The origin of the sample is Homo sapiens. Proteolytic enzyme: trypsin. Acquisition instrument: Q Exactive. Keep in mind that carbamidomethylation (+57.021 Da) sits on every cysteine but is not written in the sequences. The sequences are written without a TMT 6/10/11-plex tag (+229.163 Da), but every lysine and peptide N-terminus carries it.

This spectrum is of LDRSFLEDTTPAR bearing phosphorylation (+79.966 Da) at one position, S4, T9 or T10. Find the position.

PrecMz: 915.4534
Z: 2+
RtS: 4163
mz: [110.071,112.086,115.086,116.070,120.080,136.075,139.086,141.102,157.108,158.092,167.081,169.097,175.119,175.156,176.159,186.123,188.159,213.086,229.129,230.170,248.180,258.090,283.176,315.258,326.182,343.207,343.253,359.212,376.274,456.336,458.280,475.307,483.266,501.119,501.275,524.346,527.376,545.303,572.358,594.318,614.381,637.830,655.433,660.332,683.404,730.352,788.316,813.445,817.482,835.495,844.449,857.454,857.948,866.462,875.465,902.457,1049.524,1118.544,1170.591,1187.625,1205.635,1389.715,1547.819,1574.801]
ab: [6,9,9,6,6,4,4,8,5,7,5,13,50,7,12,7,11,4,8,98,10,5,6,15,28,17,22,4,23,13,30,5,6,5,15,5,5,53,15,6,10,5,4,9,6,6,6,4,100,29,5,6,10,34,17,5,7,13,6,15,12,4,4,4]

What is seen for y5+ at 545.303, y6+ at 660.332 and y9+ at 1049.524 fits S4 and does not fit T9. Compatible with y5+ at 545.303, y6+ at 660.332 and y9+ at 1049.524: S4. Not compatible: T10. site: S4 | peptide: LDRS(ph)FLEDTTPAR.

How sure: 0.99
Peak identities:
* 112.086 = R-NH3 immonium
* 120.080 = F immonium
* 141.102 = internal PA-CO
* 157.108 = y1-H2O+
* 158.092 = y1-NH3+
* 169.097 = internal PA
* 175.119 = y1+
* 229.129 = y2-NH3+
* 230.170 = intact tag
* 315.258 = a1+
* 326.182 = y3-NH3+
* 343.207 = y3+
* 343.253 = b1+
* 458.280 = b2+
* 545.303 = y5+
* 594.318 = b8-H3PO4++
* 614.381 = b3+
* 637.830 = y11-H3PO4++
* 660.332 = y6+
* 683.404 = b4-H3PO4+
* 866.462 = precursor-H3PO4++
* 902.457 = y8+
* 1049.524 = y9+
* 1118.544 = y10-H3PO4+
* 1187.625 = b8-H3PO4+
* 1389.715 = b10-H3PO4+